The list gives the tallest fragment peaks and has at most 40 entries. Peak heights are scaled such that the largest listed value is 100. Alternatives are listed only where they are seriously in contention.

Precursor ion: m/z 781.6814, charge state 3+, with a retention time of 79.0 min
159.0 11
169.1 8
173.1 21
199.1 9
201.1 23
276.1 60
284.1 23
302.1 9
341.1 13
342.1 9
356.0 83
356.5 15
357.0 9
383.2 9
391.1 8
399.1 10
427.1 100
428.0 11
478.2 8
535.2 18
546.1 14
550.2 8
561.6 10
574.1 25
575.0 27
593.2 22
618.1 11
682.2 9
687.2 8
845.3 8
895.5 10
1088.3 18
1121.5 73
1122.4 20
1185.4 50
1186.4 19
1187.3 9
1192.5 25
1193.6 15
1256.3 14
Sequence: C(+39.99)DPAFLSITVAPENYM(+15.99)GSDTR (moderate)
Fragment matches: 276.1 = y2 | 356.0 = b3 | 391.1 = y3 | 399.1 = a4 | 427.1 = b4 | 428.0 = b4 isotope | 478.2 = y4 | 535.2 = y5 | 574.1 = b5 | 593.2 = y10++ | 682.2 = y6 | 687.2 = b6 | 845.3 = y7 | 1088.3 = y9 | 1185.4 = y10 | 1186.4 = y10 isotope

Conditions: Digestion enzyme: trypsin. Tandem mass spectra were obtained by HCD. Fragment m/z values are accurate only to about 0.5.